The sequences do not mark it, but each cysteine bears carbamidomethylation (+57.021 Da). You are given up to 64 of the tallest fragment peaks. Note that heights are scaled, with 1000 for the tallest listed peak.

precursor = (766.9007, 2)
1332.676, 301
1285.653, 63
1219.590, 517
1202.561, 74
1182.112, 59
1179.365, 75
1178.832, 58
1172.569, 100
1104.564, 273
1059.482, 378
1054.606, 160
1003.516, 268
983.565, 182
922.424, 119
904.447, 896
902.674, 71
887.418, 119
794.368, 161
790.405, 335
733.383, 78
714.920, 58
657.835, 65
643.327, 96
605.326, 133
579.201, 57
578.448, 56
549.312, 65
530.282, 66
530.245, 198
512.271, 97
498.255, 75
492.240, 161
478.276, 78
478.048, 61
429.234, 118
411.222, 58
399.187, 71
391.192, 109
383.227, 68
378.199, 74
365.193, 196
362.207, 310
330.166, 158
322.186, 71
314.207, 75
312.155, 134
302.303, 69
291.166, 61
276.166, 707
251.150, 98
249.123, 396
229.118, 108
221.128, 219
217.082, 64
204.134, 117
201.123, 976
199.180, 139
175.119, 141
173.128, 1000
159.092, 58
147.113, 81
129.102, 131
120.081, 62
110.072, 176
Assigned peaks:
175.119 y1 +R
276.166 y2 +T
391.192 y3 +D
492.240 y4 +T
605.326 y5 +L
733.383 y6 +Q
790.405 y7 +G
904.447 y8 +N
1003.516 y9 +V
1104.564 y10 +T
1219.590 y11 +D
1332.676 y12 +I
201.123 b2 +TV
314.207 b3 +I
429.234 b4 +D
530.282 b5 +T
887.418 y8-NH3
1202.561 y11-NH3
657.835 y12-H2O 2+
411.222 b4-H2O
512.271 b5-H2O
173.128 a2
217.082 internal DT
229.118 internal ID
312.155 internal IDT-H2O
330.166 internal IDT
Peptide matches: {"TVIDTVNGQLTDTR": 0.99}
PTMs: none
Formula: C63H109N19O25
Error: +1.7 ppm
Intensity explained: 61%
Bonds covered: 12 of 13
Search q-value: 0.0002
Species: Phaffia rhodozyma
Neutral mass: 1531.787 Da

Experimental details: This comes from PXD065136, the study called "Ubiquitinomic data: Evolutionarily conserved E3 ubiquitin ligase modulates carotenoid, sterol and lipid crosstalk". Species of origin: Phaffia rhodozyma. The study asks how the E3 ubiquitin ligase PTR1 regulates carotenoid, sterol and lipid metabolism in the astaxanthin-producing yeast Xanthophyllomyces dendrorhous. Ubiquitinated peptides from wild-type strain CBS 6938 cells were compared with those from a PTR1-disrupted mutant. The sample: strain: CBS 6938; genotype: wild type; material: cells; time: 12 h culture; extract: K-ε-GG ubiquitin remnant peptide enrichment. enzyme=trypsin. Mass spectrometer: Q Exactive HF-X. Fragmentation method: HCD.